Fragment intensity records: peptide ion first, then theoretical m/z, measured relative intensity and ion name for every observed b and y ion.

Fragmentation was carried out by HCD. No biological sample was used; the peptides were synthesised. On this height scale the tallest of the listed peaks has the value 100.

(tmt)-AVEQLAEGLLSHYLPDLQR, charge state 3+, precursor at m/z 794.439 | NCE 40
-----
- (175.119 29) = y1
- (301.207 20) = b1
- (303.178 6) = y2
- (314.674 1) = y5^2
- (400.276 21) = b2
- (416.262 64) = y3
- (521.277 3) = y8^2
- (529.318 39) = b3
- (531.289 2) = y4
- (628.341 51) = y5
- (657.377 100) = b4
- (739.414 2) = b12^2
- (741.425 33) = y6
- (770.461 49) = b5
- (806.428 2) = y14^2
- (841.498 31) = b6
- (904.489 46) = y7
- (970.541 25) = b7
- (1027.562 56) = b8
- (1041.548 15) = y8
- (1128.580 24) = y9
- (1140.646 16) = b9
- (1241.664 10) = y10
- (1253.730 7) = b10
- (1340.762 5) = b11
- (1411.769 3) = y12
- (1540.812 2) = y13
-----

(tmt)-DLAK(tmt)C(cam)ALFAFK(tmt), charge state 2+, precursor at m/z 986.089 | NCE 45
-----
- (345.197 100) = b1
- (376.276 45) = y1
- (458.281 52) = b2
- (523.344 28) = y2
- (523.807 9) = b5^2
- (529.318 42) = b3
- (559.326 12) = b6^2
- (594.381 19) = y3
- (615.868 7) = b7^2
- (689.402 3) = b8^2
- (741.450 15) = y4
- (757.452 1) = y9^2
- (854.534 6) = y5
- (886.576 30) = b4
- (925.571 4) = y6
- (1046.607 23) = b5
- (1085.602 5) = y7
- (1117.644 21) = b6
- (1230.728 15) = b7
- (1377.797 4) = b8
- (1448.834 2) = b9
-----

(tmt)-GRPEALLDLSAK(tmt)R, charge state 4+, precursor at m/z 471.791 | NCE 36
-----
- (175.119 17) = y1
- (222.150 9) = b2^2
- (287.192 1) = b1
- (302.211 1) = y3^2
- (335.198 9) = b4^2
- (345.727 2) = y4^2
- (370.716 3) = b5^2
- (402.269 98) = y5^2
- (427.258 12) = b6^2
- (443.293 1) = b2
- (459.782 10) = y6^2
- (481.291 1) = y11^3
- (483.800 9) = b7^2
- (516.324 20) = y7^2
- (541.314 100) = b8^2
- (570.682 12) = b12^3
- (572.866 13) = y8^2
- (597.856 6) = b9^2
- (608.385 13) = y9^2
- (641.372 4) = b10^2
- (672.906 4) = y10^2
- (676.890 2) = b11^2
- (721.432 8) = y11^2
- (853.509 2) = b6
- (1081.620 2) = b8
-----

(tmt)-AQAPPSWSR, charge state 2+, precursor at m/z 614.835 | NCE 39
-----
- (175.119 40) = y1
- (262.151 8) = y2
- (301.207 42) = b1
- (365.188 2) = y6^2
- (429.266 76) = b2
- (448.230 5) = y3
- (500.303 100) = b3
- (535.262 2) = y4
- (597.356 8) = b4
- (632.315 8) = y5
- (729.368 45) = y6
- (781.441 23) = b6
- (800.405 20) = y7
- (928.464 16) = y8
- (967.520 3) = b7
-----

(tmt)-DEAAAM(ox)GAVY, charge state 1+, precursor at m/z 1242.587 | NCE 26
-----
- (345.197 8) = b1
- (474.240 14) = b2
- (545.277 20) = b3
- (556.244 1) = y5
- (616.314 40) = b4
- (627.281 1) = y6
- (687.351 55) = b5
- (834.386 35) = b6
- (891.408 17) = b7
- (962.445 68) = b8
- (1061.513 100) = b9
-----

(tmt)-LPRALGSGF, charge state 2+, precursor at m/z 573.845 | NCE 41
-----
- (166.086 47) = y1
- (223.108 38) = y2
- (310.140 5) = y3
- (334.226 2) = b4^2
- (343.254 75) = b1
- (367.161 5) = y4
- (390.768 4) = b5^2
- (419.279 6) = b6^2
- (462.795 5) = b7^2
- (480.245 4) = y5
- (491.306 10) = b8^2
- (551.282 2) = y6
- (596.408 4) = b3
- (707.383 4) = y7
- (804.436 100) = y8
- (837.551 4) = b6
- (981.604 2) = b8
-----

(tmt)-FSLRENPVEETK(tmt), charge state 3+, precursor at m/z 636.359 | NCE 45
-----
- (367.232 28) = b4^2
- (376.276 76) = y1
- (377.239 55) = b1
- (431.753 13) = b5^2
- (464.271 100) = b2
- (466.269 15) = y6^2
- (477.323 82) = y2
- (488.774 33) = b6^2
- (537.301 40) = b7^2
- (577.355 65) = b3
- (586.835 17) = b8^2
- (606.366 53) = y3
- (651.356 27) = b9^2
- (715.878 11) = b10^2
- (722.404 9) = y10^2
- (733.456 9) = b4
- (735.409 88) = y4
- (765.920 5) = y11^2
- (766.401 4) = b11^2
- (834.477 31) = y5
- (862.498 13) = b5
- (931.530 69) = y6
- (976.541 21) = b6
- (1045.573 7) = y7
- (1073.594 4) = b7
- (1172.662 5) = b8
- (1174.615 8) = y8
- (1301.705 9) = b9
- (1430.748 3) = b10
-----

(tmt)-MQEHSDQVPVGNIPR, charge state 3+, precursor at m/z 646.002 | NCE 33
-----
- (175.119 5) = y1
- (272.172 4) = y2
- (376.724 12) = y7^2
- (378.189 16) = b4^2
- (421.705 8) = b5^2
- (479.219 46) = b6^2
- (489.269 3) = b2
- (543.248 67) = b7^2
- (556.320 13) = y5
- (592.782 12) = b8^2
- (618.312 14) = b3
- (655.389 8) = y6
- (752.441 100) = y7
- (755.371 7) = b4
- (851.510 8) = y8
- (881.443 1) = b14^2
- (957.430 7) = b6
- (979.568 5) = y9
- (1085.488 4) = b7
- (1094.595 4) = y10
- (1181.627 4) = y11
- (1184.557 4) = b8
-----

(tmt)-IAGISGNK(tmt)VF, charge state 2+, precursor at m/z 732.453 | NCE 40
-----
- (343.254 100) = b1
- (414.291 57) = b2
- (471.313 71) = b3
- (584.397 36) = b4
- (600.379 43) = b8^2
- (622.413 19) = y3
- (649.913 13) = b9^2
- (671.429 19) = b5
- (728.450 9) = b6
- (736.456 8) = y4
- (793.477 19) = y5
- (842.493 16) = b7
- (880.509 34) = y6
- (993.593 7) = y7
- (1050.615 19) = y8
- (1121.652 34) = y9
-----

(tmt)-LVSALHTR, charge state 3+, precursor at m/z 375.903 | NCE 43
-----
- (175.119 77) = y1
- (207.116 14) = y3^2
- (263.658 1) = y4^2
- (276.167 40) = y2
- (343.254 100) = b1
- (413.226 29) = y3
- (442.323 50) = b2
- (526.310 7) = y4
- (529.355 40) = b3
- (597.347 2) = y5
- (600.392 6) = b4
- (684.379 2) = y6
-----

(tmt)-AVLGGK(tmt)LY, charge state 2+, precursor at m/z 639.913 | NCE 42
-----
- (301.207 100) = b1
- (400.276 72) = b2
- (492.834 16) = b6^2
- (513.360 26) = b3
- (549.376 6) = b7^2
- (570.381 12) = b4
- (627.403 10) = b5
- (652.423 5) = y3
- (709.445 8) = y4
- (766.466 23) = y5
- (879.550 16) = y6
- (978.619 8) = y7
-----

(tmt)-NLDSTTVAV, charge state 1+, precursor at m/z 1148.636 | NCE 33
-----
- (344.213 38) = b1
- (457.297 25) = b2
- (572.324 100) = b3
- (659.356 32) = b4
- (760.404 39) = b5
- (861.452 71) = b6
- (960.520 58) = b7
- (1031.557 38) = b8
-----

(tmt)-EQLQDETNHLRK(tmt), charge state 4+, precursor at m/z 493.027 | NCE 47
-----
- (266.692 1) = y2^2
- (323.234 4) = y3^2
- (359.213 67) = b1
- (376.276 9) = y1
- (391.764 6) = y4^2
- (448.785 6) = y5^2
- (487.271 100) = b2
- (499.309 14) = y6^2
- (532.377 1) = y2
- (563.830 12) = y7^2
- (600.355 13) = b3
- (621.344 14) = y8^2
- (645.461 1) = y3
- (685.373 2) = y9^2
-----

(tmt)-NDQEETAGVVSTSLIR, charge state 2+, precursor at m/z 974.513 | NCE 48
-----
- (175.119 81) = y1
- (288.203 11) = y2
- (344.213 39) = b1
- (401.287 7) = y3
- (459.240 100) = b2
- (488.319 7) = y4
- (587.299 27) = b3
- (589.367 4) = y5
- (676.399 5) = y6
- (716.341 30) = b4
- (775.467 4) = y7
- (845.384 24) = b5
- (874.536 1) = y8
- (931.557 4) = y9
- (946.432 11) = b6
- (1002.594 3) = y10
- (1017.469 9) = b7
- (1074.490 27) = b8
- (1103.642 3) = y11
- (1173.558 3) = b9
- (1232.684 1) = y12
- (1361.727 1) = y13
-----